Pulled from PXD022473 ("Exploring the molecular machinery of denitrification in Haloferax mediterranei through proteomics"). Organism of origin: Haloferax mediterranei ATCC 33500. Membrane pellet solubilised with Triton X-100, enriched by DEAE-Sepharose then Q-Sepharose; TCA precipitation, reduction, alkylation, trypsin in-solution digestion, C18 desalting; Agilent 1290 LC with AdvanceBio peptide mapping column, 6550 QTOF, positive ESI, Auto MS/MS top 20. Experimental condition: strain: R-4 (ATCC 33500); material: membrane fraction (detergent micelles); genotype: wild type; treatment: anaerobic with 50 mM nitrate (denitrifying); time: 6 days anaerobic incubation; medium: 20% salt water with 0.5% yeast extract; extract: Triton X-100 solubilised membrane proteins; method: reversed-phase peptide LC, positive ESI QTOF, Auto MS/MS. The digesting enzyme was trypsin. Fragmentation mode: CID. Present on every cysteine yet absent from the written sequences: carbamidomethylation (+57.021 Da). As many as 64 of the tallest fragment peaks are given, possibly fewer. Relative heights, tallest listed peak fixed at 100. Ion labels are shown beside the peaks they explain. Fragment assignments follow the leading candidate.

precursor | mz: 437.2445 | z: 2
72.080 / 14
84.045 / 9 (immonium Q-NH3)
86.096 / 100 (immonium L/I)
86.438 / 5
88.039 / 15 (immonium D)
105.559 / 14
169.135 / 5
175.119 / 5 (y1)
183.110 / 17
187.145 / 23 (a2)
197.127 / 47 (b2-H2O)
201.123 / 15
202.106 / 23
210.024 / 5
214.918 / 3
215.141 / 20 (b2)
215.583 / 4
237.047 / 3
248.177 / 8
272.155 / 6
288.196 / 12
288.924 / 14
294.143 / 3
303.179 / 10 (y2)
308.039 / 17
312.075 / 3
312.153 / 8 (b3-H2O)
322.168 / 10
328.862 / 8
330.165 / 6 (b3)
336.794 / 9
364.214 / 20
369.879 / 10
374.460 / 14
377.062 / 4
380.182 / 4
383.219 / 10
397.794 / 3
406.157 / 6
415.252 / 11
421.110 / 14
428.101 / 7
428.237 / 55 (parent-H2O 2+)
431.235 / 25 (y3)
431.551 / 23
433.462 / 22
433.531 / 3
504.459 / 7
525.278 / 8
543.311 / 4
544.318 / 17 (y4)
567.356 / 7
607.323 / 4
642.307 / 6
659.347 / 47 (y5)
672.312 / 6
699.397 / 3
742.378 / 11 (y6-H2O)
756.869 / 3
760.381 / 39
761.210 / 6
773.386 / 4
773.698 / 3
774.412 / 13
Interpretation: LTDLQQR
Match probability: 99%
Elemental formula: C36H64N12O13 | Calculated monoisotopic mass: 872.4716 Da | Precursor mass error: +3.3 ppm | Share of listed intensity explained: 46% | Backbone bonds with an ion: 5 of 6 | Protein's organism: Haloferax mediterranei | Observed mass: 872.474 Da